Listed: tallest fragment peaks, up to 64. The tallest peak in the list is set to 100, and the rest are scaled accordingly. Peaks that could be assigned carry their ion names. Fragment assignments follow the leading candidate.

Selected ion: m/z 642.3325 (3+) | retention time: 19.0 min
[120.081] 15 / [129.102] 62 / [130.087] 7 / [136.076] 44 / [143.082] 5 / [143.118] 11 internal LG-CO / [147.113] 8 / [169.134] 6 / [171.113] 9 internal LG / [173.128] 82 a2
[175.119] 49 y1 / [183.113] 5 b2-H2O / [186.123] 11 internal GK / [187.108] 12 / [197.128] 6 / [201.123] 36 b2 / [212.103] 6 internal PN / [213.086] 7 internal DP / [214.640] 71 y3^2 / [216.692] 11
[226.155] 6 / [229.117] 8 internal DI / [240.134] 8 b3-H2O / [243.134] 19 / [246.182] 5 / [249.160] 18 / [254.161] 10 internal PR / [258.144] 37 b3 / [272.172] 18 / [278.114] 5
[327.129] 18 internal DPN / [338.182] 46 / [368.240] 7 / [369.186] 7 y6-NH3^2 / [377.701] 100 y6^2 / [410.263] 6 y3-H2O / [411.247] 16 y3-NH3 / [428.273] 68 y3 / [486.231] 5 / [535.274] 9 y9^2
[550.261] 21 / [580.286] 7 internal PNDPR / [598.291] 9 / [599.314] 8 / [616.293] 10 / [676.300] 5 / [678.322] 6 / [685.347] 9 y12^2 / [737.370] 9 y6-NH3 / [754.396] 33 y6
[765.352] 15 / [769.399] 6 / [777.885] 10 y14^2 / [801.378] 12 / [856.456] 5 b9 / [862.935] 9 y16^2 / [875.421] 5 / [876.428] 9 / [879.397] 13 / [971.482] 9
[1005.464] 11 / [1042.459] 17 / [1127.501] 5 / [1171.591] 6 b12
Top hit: SLGLGQGKDISDPNDPRR, probability 0.90
Calculated mass: 1923.9763 Da | Bonds covered: 8 of 17 | Precursor neutral mass: 1923.976 Da | Order not fixed by the main ion series: S1-L2, G5-Q6, G7-D9, I10-D12, P13-D15, P16-R17

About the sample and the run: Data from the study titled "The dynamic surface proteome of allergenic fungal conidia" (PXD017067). Experimental condition: organism: Alternaria alternata; material: resting conidia. Proteolysis was carried out with trypsin. Instrument | Q Exactive.